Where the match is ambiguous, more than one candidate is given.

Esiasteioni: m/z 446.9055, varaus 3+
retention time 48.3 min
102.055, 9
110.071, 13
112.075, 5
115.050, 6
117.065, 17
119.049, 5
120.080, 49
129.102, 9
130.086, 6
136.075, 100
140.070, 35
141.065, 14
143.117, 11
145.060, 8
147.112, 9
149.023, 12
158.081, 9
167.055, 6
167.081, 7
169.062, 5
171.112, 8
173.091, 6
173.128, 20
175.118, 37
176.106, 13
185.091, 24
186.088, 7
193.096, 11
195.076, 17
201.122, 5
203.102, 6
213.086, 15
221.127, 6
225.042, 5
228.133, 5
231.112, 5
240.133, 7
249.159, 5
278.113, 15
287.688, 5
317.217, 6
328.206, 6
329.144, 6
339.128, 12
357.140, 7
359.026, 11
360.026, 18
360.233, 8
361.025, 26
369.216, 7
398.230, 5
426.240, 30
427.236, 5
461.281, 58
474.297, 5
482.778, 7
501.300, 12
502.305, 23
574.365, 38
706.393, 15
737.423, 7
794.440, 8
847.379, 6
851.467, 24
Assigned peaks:
175.12  y1 +R
360.23  y2 +K[+57.0215]
461.28  y3 +T
574.37  y4 +I
287.69  y4(2+)
737.42  y5 +Y
369.22  y5(2+)
794.44  y6 +G
851.47  y7 +G
426.24  y7(2+)
482.78  y8(2+) +L
213.09  b2-H2O
357.14  b4-H2O
102.06  a1
203.10  a2
115.05  GG internal
117.07  GS-CO internal
143.12  LG-CO internal
145.06  GS internal
171.11  LG internal
173.13  SL-CO internal
201.12  SL internal
228.13  LGG internal
278.11  GGY internal
136.08  immonium Y
Peptide matches:
1) ETGSLGGYITK[+57.0215]R [0.90]
Chemical formula: C57H95N17O20
Share of listed intensity explained: 51%
Backbone bonds with an ion: 8 of 11
Observed mass: 1337.695 Da
Residues the ladder does not order: E1-S4

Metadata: Digestion protease: trypsin. Measured on Q Exactive (HCD).